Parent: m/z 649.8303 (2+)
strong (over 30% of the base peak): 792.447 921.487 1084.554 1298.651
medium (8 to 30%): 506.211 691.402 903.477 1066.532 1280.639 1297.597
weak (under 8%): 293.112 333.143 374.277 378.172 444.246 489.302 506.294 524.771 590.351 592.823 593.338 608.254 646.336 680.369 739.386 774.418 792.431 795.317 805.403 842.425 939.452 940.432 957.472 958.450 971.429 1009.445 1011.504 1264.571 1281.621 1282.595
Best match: DVYETTTDKVK (0.99)
Chemical formula: C56H91N13O22 | Precursor mass error: +4.5 ppm | Share of listed intensity explained: 73% | Backbone bonds with an ion: 7 of 10 | Protein: Gliding motility protein GldN (gldN, A0A3M7LAE5) | Position in protein: 163-173 | Cleavage: one end was not made by the enzyme | Residues the ladder does not order: D1-V2, K9-K11
Assignments: YE internal = 293.112 | y3 = 374.277 | b3 = 378.172 | TDKV internal = 444.246 | y4 = 489.302 | y5 = 590.351 | b5 = 608.254 | y6 = 691.402 | y7 = 792.447 | y8-H2O = 903.477 | y8 = 921.487 | y9-H2O = 1066.532 | y9 = 1084.554 | precursor = 1298.651

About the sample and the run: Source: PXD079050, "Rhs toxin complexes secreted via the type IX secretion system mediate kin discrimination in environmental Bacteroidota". Sampled organism(s): Chryseobacterium nematophagum. Cleaved with trypsin. These spectra were measured on timsTOF HT.